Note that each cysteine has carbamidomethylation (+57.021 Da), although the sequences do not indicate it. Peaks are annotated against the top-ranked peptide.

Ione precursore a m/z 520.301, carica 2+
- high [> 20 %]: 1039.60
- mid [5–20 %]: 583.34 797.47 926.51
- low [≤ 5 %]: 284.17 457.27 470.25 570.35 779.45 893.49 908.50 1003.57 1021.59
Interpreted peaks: 284.17 -> y2 +HK, 470.25 -> y3 +W, 583.34 -> y4 +L, 797.47 -> y5 +K(hib), 926.51 -> y6 +E, 457.27 -> b3 +LEK(hib), 570.35 -> b4 +L, 893.49 -> b6 +WH, 908.50 -> y6-18, 1039.60 -> prec
First choice: LEK(hib)LWHK
Match probability: 90%
Other possibilities: none found
Molecular formula: C50H78N12O12
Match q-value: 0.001
Observed mass: 1038.587 Da

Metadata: The biological material was derived from Mus musculus. Conditions of this sample: material: kidney. Peptides were produced with trypsin as the protease. Measurements were performed with timsTOF Pro as the instrument. Fragment peaks have been charge-reduced to 1+ wherever their charge could be determined.